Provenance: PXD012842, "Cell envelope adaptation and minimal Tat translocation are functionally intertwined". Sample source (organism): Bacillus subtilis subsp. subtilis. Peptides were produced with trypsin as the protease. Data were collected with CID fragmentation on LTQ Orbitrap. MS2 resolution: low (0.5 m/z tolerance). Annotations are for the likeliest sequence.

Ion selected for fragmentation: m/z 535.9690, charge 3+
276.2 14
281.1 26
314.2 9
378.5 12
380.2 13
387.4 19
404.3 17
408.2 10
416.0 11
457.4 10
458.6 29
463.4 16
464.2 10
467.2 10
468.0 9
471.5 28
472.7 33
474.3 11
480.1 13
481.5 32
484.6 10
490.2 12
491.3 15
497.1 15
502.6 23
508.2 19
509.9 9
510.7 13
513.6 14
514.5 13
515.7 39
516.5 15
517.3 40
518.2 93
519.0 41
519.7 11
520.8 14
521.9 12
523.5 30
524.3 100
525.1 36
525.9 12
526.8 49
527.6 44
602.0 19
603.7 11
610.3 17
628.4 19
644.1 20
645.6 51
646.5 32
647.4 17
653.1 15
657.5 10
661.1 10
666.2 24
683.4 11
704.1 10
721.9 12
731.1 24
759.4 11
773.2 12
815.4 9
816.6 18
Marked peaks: y2 +EK 276.2 | y3 +Q 404.3 | y4 +L 517.3 | y7 +GLQ 815.4 | y7(2+) 408.2 | b5 628.4 | b8(2+) +YGL 481.5 | b10(2+) +QL 602.0 | b11(2+) +Q 666.2 | b5-H2O 610.3 | y5 or y11-H2O(2+) 645.6
Best candidate: (+42.01)-KKLSEYGLQLQEK
Estimated confidence: 0.65
Alternatives: K(+42.01)KLSEYGLQLQEK, 0.05
The doubt is over which residue is modified.
Measured neutral mass: 1604.885 Da